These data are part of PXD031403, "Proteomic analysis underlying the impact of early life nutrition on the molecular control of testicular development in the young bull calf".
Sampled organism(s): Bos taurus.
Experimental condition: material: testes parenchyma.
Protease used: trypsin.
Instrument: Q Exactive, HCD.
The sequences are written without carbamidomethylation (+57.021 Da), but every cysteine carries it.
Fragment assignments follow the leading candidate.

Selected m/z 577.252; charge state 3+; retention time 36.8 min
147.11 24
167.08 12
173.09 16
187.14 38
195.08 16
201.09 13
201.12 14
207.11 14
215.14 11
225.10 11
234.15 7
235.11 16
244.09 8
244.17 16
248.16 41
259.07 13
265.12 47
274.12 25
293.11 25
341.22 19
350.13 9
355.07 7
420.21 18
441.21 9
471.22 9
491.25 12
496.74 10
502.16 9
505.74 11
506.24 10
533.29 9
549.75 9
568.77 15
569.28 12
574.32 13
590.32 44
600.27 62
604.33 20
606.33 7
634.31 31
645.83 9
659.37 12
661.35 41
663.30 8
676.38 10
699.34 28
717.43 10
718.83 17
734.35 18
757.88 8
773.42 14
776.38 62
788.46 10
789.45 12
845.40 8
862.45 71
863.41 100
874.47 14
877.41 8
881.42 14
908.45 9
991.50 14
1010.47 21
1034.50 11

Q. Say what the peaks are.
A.
ion	m/z
y1	147.11
y2	244.17
b2-H2O	259.07
y7(2+)	441.21
b4-H2O	502.16
y8(2+)	505.74
y5	574.32
y11(2+)	663.30
y12-NH3(2+)	718.83
y6	734.35
y7-H2O	863.41
y7	881.42
y8	1010.47

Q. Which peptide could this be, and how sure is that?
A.
#1 EM[Oxidation]QDLSEFCSDKPK, probability 99%

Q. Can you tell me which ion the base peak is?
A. The peak at m/z 863.41 is assigned to y7-H2O, which represents the last 7 residues (FCSDKPK), charge 1+ after loss of water.

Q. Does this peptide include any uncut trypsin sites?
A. No site was missed.

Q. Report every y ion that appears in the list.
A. y1, y2, y5, y6, y7, y8 and y11.